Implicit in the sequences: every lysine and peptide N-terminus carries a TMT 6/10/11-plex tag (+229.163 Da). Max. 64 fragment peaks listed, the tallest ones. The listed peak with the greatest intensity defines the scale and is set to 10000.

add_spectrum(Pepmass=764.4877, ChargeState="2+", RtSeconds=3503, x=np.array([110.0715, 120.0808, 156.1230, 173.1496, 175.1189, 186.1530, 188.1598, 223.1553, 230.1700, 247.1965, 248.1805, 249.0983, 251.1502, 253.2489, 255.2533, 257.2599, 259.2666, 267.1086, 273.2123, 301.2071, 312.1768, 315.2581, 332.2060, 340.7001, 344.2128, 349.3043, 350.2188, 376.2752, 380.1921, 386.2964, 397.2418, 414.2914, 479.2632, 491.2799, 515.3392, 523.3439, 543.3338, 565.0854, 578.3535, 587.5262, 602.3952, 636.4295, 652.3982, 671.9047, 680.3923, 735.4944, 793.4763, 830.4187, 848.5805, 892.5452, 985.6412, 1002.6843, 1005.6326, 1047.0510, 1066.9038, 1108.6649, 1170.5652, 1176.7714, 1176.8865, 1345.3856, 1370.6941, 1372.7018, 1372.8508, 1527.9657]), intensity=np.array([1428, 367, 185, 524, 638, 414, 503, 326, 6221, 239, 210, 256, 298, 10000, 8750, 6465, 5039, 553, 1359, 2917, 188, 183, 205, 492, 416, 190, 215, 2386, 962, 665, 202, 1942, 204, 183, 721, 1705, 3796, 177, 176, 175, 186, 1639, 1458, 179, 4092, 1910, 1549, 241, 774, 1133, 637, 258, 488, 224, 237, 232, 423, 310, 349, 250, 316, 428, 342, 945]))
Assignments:
m/z 376.2752: y1 +K
m/z 523.3439: y2 +F
m/z 636.4295: y3 +L
m/z 735.4944: y4 +V
m/z 848.5805: y5 +I
m/z 985.6412: y6 +H
m/z 301.2071: b1 +A
m/z 414.2914: b2 +I
m/z 543.3338: b3 +E
m/z 680.3923: b4 +H
m/z 340.7001: b4²⁺
m/z 793.4763: b5 +I
m/z 397.2418: b5²⁺
m/z 892.5452: b6 +V
m/z 1005.6326: b7 +L
m/z 273.2123: a1
m/z 386.2964: a2
m/z 515.3392: a3
m/z 652.3982: a4
m/z 1527.9657: p
m/z 350.2188: int. HIV
m/z 380.1921: int. IEH
m/z 479.2632: int. EHIV
m/z 110.0715: immonium H
m/z 120.0808: immonium F
m/z 230.1700: whole tag
Ranked matches:
1. AIEHIVLFK (confidence 99%)
Calculated monoisotopic mass: 1526.9590 Da; Share of listed intensity explained: 50%; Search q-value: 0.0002; Residues whose order the peaks leave open: none

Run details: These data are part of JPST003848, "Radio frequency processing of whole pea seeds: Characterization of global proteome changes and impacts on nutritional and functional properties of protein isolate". The sample comes from Lathyrus oleraceus subsp. oleraceus. Conditions of this sample: material: seed protein isolate. The protein sample was treated with trypsin for digestion. Recorded on Q Exactive.